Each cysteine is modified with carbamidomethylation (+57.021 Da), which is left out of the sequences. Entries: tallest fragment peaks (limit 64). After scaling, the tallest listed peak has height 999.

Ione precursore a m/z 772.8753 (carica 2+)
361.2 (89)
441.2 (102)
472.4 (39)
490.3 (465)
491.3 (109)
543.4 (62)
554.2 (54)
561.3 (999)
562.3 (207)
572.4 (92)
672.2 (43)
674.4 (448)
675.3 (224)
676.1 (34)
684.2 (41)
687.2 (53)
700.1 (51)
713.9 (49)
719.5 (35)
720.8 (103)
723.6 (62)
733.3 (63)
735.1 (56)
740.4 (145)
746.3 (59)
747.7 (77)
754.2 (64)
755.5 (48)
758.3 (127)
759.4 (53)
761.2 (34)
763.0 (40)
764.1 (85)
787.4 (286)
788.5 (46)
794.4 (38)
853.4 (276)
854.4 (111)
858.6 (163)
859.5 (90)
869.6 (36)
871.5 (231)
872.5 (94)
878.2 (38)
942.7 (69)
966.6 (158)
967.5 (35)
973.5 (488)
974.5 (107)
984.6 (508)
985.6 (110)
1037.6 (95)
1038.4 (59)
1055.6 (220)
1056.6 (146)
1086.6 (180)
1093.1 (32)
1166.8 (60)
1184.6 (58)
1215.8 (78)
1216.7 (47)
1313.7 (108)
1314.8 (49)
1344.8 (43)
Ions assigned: 361.2 y(3), 490.3 y(4), 561.3 y(5), 674.4 y(6), 787.4 y(7), 858.6 y(8), 973.5 y(9), 1086.6 y(10), 1215.8 y(11), 1344.8 y(12), 572.4 b(5), 687.2 b(6), 758.3 b(7), 871.5 b(8), 984.6 b(9), 1055.6 b(10), 1184.6 b(11), 1313.7 b(12), 472.4 y(4)-18, 543.4 y(5)-18, 441.2 b(4)-18, 554.2 b(5)-18, 740.4 b(7)-18, 853.4 b(8)-18, 966.6 b(9)-18, 1037.6 b(10)-18, 1166.8 b(11)-18, 764.1 precursor-18^2, 491.3 y(4) M+1, 562.3 y(5) M+1, 675.3 y(6) M+1, 759.4 b(7) M+1, 788.5 y(7) M+1, 854.4 b(8)-18 M+1, 859.5 y(8) M+1, 872.5 b(8) M+1, 967.5 b(9)-18 M+1, 974.5 y(9) M+1, 985.6 b(9) M+1, 1038.4 b(10)-18 M+1, 1056.6 b(10) M+1, 1216.7 y(11) M+1, 1314.8 b(12) M+1
Rank 1: EAEELDALIAEEGR (high)
PTMs: none; Chemical formula: C64H105N17O27; Mass error: -0.3 ppm; Explained intensity: 87%; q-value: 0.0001; Species: Eubacterium limosum

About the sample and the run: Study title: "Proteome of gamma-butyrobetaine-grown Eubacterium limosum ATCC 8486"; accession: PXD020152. Taxon: Eubacterium limosum. Sample conditions: strain: ATCC 8486; genome: CP019962.1; material: cells; treatment: gamma-butyrobetaine as growth substrate; dose: 50 mM; medium: defined anaerobic low salt medium. Digestion was done with trypsin. Note that the instrument was Orbitrap Fusion. Expect fragment mass errors of up to 0.5 m/z.